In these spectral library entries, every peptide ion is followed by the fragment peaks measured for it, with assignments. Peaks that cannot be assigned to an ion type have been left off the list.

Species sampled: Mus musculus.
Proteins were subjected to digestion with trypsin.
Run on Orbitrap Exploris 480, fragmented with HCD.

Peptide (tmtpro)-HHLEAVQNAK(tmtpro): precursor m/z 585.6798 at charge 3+
442.275;100 "b(1)"
411.235;99 "b(4)^2"
110.072;87 "imm. H"
446.754;71 "b(5)^2"
290.171;69 "b(2)^2"
346.713;39 "b(3)^2"
579.335;35 "b(2)"
451.321;33 "y(1)"
636.403;26 "y(3)"
522.359;26 "y(2)"
305.215;18 "cleaved tag"
764.464;15 "y(4)"
414.280;15 "a(1)"
747.436;14 "y(4)-NH3"
551.340;12 "a(2)"
821.463;9 "b(4)"
892.501;9 "b(5)"
243.135;8 "internal LE"
314.172;8 "internal LEA"
692.420;7 "b(3)"
251.151;7 "internal HL"
380.195;7 "internal HLE"
451.232;6 "internal HLEA"
223.156;5 "internal HL-CO"
863.533;5 "y(5)"
496.289;5 "b(6)^2"
362.184;5 "internal HLE-H2O"
402.230;5 "b(4)-H2O^2"
437.750;4 "b(5)-H2O^2"
101.072;3 "imm. Q"
560.318;3 "b(7)^2"
228.135;3 "internal VQ"
Estimated confidence: 99%

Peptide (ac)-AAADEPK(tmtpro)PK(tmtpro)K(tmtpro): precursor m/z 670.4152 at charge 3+
185.093;100 "b(2)"
258.109;62 "internal AAD"
980.680;61 "y(3)"
490.843;44 "y(3)^2"
305.215;42 "cleaved tag"
451.321;42 "y(1)"
1029.558;37 "b(7)"
256.130;36 "b(3)"
755.523;24 "y(5)^2"
371.157;23 "b(4)"
659.409;13 "internal EPK(tmtpro)"
1001.563;11 "a(7)"
316.115;9 "internal ADE"
706.995;9 "y(4)^2"
228.135;8 "a(3)"
Estimated confidence: 99%

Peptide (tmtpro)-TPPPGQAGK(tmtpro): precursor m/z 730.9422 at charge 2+
479.788;100 "y(7)^2"
1055.622;82 "y(8)"
406.263;81 "b(1)"
861.516;71 "y(6)"
958.568;71 "y(7)"
528.315;58 "y(8)^2"
508.343;31 "y(2)"
579.381;27 "y(3)"
378.268;27 "a(1)"
305.215;26 "cleaved tag"
431.261;21 "y(6)^2"
451.321;16 "y(1)"
764.462;14 "y(5)"
548.285;9 "internal PPPGQA"
195.114;8 "internal PP"
477.247;8 "internal PPPGQ"
380.194;8 "internal PPGQ"
283.141;6 "internal PGQ"
167.118;6 "internal PP-CO"
707.441;6 "y(4)"
Estimated confidence: 99%